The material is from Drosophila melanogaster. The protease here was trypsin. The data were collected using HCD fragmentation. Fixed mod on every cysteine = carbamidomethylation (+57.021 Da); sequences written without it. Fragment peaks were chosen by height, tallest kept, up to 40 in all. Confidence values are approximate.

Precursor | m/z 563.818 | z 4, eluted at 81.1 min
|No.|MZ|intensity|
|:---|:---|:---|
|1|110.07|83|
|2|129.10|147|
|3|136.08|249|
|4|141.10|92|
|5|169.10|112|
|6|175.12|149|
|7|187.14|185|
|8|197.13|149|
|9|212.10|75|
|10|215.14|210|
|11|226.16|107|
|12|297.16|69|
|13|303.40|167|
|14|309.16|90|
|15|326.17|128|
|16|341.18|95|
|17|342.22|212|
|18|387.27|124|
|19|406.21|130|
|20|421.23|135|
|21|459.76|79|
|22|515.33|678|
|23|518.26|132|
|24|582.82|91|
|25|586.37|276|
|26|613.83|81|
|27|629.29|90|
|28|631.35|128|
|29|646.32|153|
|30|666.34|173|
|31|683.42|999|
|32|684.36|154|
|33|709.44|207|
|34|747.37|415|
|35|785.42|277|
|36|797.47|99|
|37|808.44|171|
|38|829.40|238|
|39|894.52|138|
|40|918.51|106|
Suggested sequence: ITEPKDPSKPAPPPNPAQVLR
How sure: 99%
Modified residues: none; Elemental formula: C101H166N28O30; Monoisotopic mass: 2251.2325 Da; Backbone bonds with an ion: 11 of 20
Ion assignments:
175.12 y1
387.27 y3
515.33 y4
586.37 y5
683.42 y6
342.22 y6++
797.47 y7
894.52 y8
215.14 b2
684.36 b6
582.82 b11++
631.35 b12++
421.23 b12+++
785.42 b15++
197.13 b2-H2O
326.17 b3-H2O
187.14 a2
141.10 internal PA-CO
169.10 internal PA
212.10 internal PN
226.16 internal PK
297.16 internal PAQ
309.16 internal PPN
341.18 internal PKD
406.21 internal PPPN